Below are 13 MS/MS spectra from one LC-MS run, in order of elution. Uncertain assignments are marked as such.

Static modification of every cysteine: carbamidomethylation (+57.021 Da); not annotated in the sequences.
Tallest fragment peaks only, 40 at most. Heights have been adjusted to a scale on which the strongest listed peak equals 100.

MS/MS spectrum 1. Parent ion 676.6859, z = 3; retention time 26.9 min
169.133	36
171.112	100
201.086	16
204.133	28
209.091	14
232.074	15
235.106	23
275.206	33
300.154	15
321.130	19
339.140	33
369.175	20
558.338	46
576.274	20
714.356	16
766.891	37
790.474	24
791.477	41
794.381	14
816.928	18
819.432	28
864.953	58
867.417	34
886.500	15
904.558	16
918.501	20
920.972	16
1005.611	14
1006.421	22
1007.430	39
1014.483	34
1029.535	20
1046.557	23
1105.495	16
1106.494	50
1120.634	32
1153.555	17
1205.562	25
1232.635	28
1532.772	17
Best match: VAEPVGDKWQVNEW(+15.99)VKK
Certainty: 70%
Not ruled out: another sequence or form (confidence 30%)
Fragment annotation:
y2 +KK	275.206
y6	819.432
y7 +V	918.501
y8 +Q	1046.557
y9 +W	1232.635
y12 +GDK	1532.772
y12^2+	766.891
y14^2+ +PV	864.953
b2 +VA	171.112
b3 +E	300.154
y4-18	558.338
y8-17	1029.535
PVGD internal	369.175

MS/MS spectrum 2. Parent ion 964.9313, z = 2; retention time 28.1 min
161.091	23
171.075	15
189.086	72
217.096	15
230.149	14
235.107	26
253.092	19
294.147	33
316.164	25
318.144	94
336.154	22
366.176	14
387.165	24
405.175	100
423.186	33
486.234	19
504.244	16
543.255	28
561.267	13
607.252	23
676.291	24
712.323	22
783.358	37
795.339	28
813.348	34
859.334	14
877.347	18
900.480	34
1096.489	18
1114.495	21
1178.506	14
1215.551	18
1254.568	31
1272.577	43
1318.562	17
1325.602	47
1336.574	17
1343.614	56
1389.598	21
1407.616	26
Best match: no reliable match

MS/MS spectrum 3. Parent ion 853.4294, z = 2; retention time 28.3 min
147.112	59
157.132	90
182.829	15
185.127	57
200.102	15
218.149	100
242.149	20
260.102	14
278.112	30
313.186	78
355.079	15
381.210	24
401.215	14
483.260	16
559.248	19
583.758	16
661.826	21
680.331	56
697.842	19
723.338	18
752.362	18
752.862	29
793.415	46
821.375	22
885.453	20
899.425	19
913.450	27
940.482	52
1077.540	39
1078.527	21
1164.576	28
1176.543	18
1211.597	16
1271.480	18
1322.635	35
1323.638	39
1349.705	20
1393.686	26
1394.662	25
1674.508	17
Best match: unknown

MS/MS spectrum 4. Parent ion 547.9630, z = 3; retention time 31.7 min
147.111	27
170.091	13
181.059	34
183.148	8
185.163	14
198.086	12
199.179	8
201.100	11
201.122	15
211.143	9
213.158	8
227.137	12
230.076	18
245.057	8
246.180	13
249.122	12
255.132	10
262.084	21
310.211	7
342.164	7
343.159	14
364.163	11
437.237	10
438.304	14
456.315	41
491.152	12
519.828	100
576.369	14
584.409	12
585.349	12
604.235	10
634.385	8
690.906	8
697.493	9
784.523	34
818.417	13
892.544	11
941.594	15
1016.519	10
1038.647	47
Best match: unassigned

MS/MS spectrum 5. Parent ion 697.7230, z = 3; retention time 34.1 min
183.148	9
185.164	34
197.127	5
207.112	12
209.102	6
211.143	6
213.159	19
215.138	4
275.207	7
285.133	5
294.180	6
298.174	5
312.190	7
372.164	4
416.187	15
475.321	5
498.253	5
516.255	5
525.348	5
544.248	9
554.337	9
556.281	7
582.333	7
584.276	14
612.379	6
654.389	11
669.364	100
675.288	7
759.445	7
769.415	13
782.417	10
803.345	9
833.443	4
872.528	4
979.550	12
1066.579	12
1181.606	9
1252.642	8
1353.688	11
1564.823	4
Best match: IVLTTPLTADSPIN(+0.98)EHLKK
Certainty: 99%
Not ruled out: none found
Monoisotopic mass: 2090.1623 Da; Precursor error: -7.2 ppm; Explained intensity: 40%; Taxon: Flavobacterium johnsoniae
Fragment annotation:
y2 +KK	275.207
y4 +HL	525.348
y5 +E	654.389
y6 +N(+0.98)	769.415
y8 +PI	979.550
y9 +S	1066.579
y10 +D	1181.606
y11 +A	1252.642
y12 +T	1353.688
y14^2+ +PL	782.417
b2 +IV	213.159
a2	185.164
TPL-18 internal	294.180
SPI internal	298.174
TPL internal	312.190
PLTAD internal	498.253

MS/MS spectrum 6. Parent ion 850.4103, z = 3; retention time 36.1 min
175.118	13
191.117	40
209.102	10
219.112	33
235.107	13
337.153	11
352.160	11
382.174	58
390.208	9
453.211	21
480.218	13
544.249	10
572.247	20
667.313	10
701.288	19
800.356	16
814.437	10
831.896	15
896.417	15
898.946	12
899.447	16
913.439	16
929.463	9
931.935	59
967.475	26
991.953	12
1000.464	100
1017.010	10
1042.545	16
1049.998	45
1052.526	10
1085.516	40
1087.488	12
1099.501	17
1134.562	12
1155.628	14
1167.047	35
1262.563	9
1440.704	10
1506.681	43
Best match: no peptide assigned

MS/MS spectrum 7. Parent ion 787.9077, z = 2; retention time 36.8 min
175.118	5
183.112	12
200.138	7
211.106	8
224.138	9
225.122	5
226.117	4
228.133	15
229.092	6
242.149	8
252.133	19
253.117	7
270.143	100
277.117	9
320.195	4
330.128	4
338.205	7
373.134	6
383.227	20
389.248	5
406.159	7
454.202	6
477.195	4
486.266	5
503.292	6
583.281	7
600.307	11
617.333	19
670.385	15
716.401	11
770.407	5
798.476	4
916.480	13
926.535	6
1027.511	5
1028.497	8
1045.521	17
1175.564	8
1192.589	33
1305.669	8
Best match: (+42.01)-INIFEEAVNNNKK
Certainty: 85%
Not ruled out: another sequence or form (confidence 15%)
Monoisotopic mass: 1573.8100 Da; Precursor error: -5.8 ppm; Explained intensity: 79%; Taxon: Flavobacterium johnsoniae
Fragment annotation:
y3 +NKK	389.248
y4 +N	503.292
y5 +N	617.333
y6 +V	716.401
y8 +EA	916.480
y9 +E	1045.521
y10 +F	1192.589
y11 +I	1305.669
b2 +(+42.01)-IN	270.143
b3 +I	383.227
y4-17	486.266
y5-17	600.307
y7-17	770.407
y9-18	1027.511
y9-17	1028.497
y10-17	1175.564
b2-18	252.133
b2-17	253.117
a2	242.149
NI-28 internal	200.138
NI internal	228.133
NN internal	229.092
FE internal	277.117
EEA internal	330.128
FEE internal	406.159
FEEA internal	477.195

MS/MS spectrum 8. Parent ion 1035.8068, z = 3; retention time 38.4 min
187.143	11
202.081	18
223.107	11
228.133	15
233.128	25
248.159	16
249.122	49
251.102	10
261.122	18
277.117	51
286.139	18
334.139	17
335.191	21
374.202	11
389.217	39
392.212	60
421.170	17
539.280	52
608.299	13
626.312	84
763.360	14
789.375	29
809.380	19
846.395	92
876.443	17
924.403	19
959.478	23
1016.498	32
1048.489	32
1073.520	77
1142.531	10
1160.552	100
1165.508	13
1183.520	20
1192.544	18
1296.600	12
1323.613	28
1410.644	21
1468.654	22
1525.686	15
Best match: FEGSPYKN(+0.98)GTTIGDLNSYSGGLGYSFGSTK
Certainty: 95%
Not ruled out: none found
Monoisotopic mass: 3104.4251 Da; Precursor error: -8.5 ppm; Explained intensity: 90%; Taxon: Flavobacterium johnsoniae
Fragment annotation:
y2 +TK	248.159
y3 +S	335.191
y4 +G	392.212
y5 +F	539.280
y6 +S	626.312
y7 +Y	789.375
y8 +G	846.395
y9 +L	959.478
y10 +G	1016.498
y11 +G	1073.520
y12 +S	1160.552
y13 +Y	1323.613
y14 +S	1410.644
b2 +FE	277.117
b3 +G	334.139
b4 +S	421.170
b7 +PYK	809.380
b8 +N(+0.98)	924.403
b11 +GTT	1183.520
b12 +I	1296.600
b14 +GD	1468.654
y4-18	374.202
y6-18	608.299
b11-18	1165.508
a2	249.122
NS internal	202.081
SY-28 internal	223.107
LN internal	228.133
PY-28 internal	233.128
SY internal	251.102
PY internal	261.122
IGD internal	286.139
PYK internal	389.217

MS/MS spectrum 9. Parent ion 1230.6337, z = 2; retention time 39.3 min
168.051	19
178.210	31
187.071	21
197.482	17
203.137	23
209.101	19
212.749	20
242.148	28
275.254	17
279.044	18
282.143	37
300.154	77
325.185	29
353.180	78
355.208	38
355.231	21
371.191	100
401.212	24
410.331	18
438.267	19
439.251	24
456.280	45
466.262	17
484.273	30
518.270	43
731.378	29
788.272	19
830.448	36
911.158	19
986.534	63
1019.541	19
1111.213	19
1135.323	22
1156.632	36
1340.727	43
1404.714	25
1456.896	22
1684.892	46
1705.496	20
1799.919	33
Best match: EGLALIN(+0.98)GTSVM(+15.99)TGIGVVNVYHAK
Certainty: 90%
Not ruled out: none found
Monoisotopic mass: 2459.2730 Da; Precursor error: -8.2 ppm; Explained intensity: 68%; Taxon: Flavobacterium johnsoniae
Fragment annotation:
y3 +HAK	355.208
y4 +Y	518.270
y6 +NV	731.378
y7 +V	830.448
y9 +GV	986.534
y11 +GI	1156.632
y13 +M(+15.99)T	1404.714
b2 +EG	187.071
b3 +L	300.154
b4 +A	371.191
b5 +L	484.273
y13-64	1340.727
y17-64	1684.892
y18-64	1799.919
b3-18	282.143
b4-18	353.180
b5-18	466.262
a5	456.280
HA internal	209.101
GLA internal	242.148
GLAL internal	355.231

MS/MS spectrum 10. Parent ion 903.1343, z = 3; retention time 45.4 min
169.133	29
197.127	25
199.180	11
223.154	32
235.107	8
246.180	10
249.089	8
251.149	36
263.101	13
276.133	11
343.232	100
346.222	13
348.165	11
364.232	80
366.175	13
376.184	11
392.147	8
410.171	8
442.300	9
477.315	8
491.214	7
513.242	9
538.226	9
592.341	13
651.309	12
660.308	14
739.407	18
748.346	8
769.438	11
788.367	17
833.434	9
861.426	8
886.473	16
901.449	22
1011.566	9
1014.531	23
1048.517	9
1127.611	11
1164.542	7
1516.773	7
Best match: ILHIDFFQLFDDKEITM(+15.99)E(+14.02)VPVK
Certainty: 80%
Not ruled out: ILHIDFFQLFDDKE(+14.02)ITM(+15.99)EVPVK (confidence 5%); another sequence or form (confidence 15%)
Taxon: Flavobacterium johnsoniae
Fragment annotation under the best match:
y2 +VK	246.180
y3 +P	343.232
y4 +V	442.300
y7 +TM(+15.99)E(+14.02)	833.434
b3 +ILH	364.232
b4 +I	477.315
b5 +D	592.341
b6 +F	739.407
b7 +F	886.473
b8 +Q	1014.531
b9 +L	1127.611
y7-64	769.438
y9-64	1011.566
y13-64	1516.773
b3-18	346.222
a2	199.180
VP-28 internal	169.133
VP internal	197.127
LH-28 internal	223.154
DF-28 internal	235.107
TM(+15.99) internal	249.089
LH internal	251.149
DF internal	263.101
FQ internal	276.133
HID internal	366.175
IDF internal	376.184
TM(+15.99)E(+14.02) internal	392.147
DFF internal	410.171
LFDD internal	491.214
HIDF internal	513.242
DFFQ internal	538.226

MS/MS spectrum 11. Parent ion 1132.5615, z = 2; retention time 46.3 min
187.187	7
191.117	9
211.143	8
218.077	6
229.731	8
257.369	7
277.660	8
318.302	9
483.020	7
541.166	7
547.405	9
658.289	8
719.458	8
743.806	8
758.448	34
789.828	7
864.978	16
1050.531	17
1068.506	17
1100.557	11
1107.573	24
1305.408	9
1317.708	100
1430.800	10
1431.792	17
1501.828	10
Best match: AFNDNNSALPISFDQILNSR(+28.03)
Certainty: 35%
Not ruled out: another sequence or form (confidence 65%)
Fragment annotation:
y6	758.448
y9 +SFD	1107.573
y11 +PI	1317.708
y12 +L	1430.800
y13 +A	1501.828
a2	191.117
LP internal	211.143
y12 isotope	1431.792

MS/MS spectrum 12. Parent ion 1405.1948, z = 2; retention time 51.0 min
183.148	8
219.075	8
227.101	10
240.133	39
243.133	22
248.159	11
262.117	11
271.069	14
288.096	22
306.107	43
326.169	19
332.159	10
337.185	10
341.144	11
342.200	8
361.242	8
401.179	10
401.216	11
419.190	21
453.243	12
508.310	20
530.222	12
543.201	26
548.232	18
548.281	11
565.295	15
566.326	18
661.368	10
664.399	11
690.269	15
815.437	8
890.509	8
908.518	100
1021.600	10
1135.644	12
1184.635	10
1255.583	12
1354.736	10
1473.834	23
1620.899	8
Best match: SW(+31.99)LEVPENSDFPIQNIPFGVFLTK
Certainty: 85%
Not ruled out: another sequence or form (confidence 15%)
Monoisotopic mass: 2808.4010 Da; Precursor error: -9.3 ppm; Explained intensity: 78%; Taxon: Flavobacterium johnsoniae
Fragment annotation:
y2 +TK	248.159
y3 +L	361.242
y4 +F	508.310
y6 +GV	664.399
y8 +PF	908.518
y9 +I	1021.600
y10 +N	1135.644
y13 +PIQ	1473.834
y14 +F	1620.899
b2 +SW(+31.99)	306.107
b3 +L	419.190
b4 +E	548.232
y8-18	890.509
b2-18	288.096
b3-18	401.179
b4-18	530.222
PE internal	227.101
LE internal	243.133
EVP internal	326.169
W(+31.99)L internal	332.159
PEN internal	341.144
LEV internal	342.200
PFGV internal	401.216
PIQN internal	453.243
PENSD internal	543.201
PFGVF internal	548.281
PIQNI internal	566.326
PFGVFL internal	661.368
PENSDF internal	690.269

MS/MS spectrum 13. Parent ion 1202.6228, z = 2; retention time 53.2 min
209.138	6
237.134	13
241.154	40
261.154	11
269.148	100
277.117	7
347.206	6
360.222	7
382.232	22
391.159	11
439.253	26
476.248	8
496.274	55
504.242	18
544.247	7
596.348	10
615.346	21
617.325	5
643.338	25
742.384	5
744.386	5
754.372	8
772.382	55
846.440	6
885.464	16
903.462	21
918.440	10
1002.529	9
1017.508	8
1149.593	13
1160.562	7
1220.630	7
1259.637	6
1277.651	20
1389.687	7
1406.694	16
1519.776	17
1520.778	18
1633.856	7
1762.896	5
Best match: (+26.02)-IEIGGFEILEGAFVGSYVHVNK
Certainty: 90%
Not ruled out: none found
Monoisotopic mass: 2403.2474 Da; Precursor error: -6.8 ppm; Explained intensity: 88%; Taxon: Flavobacterium johnsoniae
Fragment annotation:
y2 +NK	261.154
y3 +V	360.222
y5 +VH	596.348
y7 +SY	846.440
y8 +G	903.462
y9 +V	1002.529
y10 +F	1149.593
y11 +A	1220.630
y12 +G	1277.651
y13 +E	1406.694
y14 +L	1519.776
b2 +(+26.02)-IE	269.148
b3 +I	382.232
b4 +G	439.253
b5 +G	496.274
b6 +F	643.338
b7 +E	772.382
b8 +I	885.464
y6-17	742.384
y12-18	1259.637
y13-17	1389.687
b7-18	754.372
a2	241.154
a6	615.346
a7	744.386
VH-28 internal	209.138
VH internal	237.134
FE internal	277.117
GGFE internal	391.159
y14 isotope	1520.778

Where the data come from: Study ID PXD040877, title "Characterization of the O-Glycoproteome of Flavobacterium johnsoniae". Species: Flavobacterium johnsoniae UW101. Experimental condition: strain: UW101; material: soluble fraction; extract: SDS-PAGE gel bands, trypsin digest. Peptides were generated by digestion with trypsin. Spectra from Orbitrap Fusion Lumos.